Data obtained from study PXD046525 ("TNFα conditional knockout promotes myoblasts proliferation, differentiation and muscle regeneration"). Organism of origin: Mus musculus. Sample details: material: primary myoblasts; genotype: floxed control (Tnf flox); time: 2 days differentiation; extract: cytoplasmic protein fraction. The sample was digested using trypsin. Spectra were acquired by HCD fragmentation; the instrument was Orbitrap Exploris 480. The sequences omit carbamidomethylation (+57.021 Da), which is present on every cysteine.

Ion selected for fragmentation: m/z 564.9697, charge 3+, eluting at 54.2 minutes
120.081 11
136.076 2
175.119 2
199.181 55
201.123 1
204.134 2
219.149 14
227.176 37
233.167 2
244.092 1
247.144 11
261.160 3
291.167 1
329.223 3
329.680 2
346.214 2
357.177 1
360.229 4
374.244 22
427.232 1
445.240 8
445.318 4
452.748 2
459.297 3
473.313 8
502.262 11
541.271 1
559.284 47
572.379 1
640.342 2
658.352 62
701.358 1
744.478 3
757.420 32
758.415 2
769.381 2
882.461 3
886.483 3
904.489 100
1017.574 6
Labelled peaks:
mz,ion
640.34,y5
769.38,y6 +E
882.46,y7 +L
357.18,b3 +IDQ
701.36,b12-NH3^2
201.12,a2
559.28,p-NH3^3
Putative IDs:
1. IDQVNQLLELDHQK: 0.90
PTMs: none
Molecular formula: C73H121N21O25
Intensity explained: 12%
Bonds covered: 4 of 13
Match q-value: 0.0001
Protein match: COP9 signalosome complex subunit 2 (Cops2, P61202)
Location: 402-415
Precursor neutral mass: 1691.887 Da
Looks chimeric with: IIFVVGGPGSGK/2 at m/z 565.83, with y2 204.13, b2 227.18, y3 291.17, b3 374.24, y5 445.24, b4 473.31, y6 502.26, b5 572.38, y8 658.35, y9 757.42, y10 904.49, y11 1017.57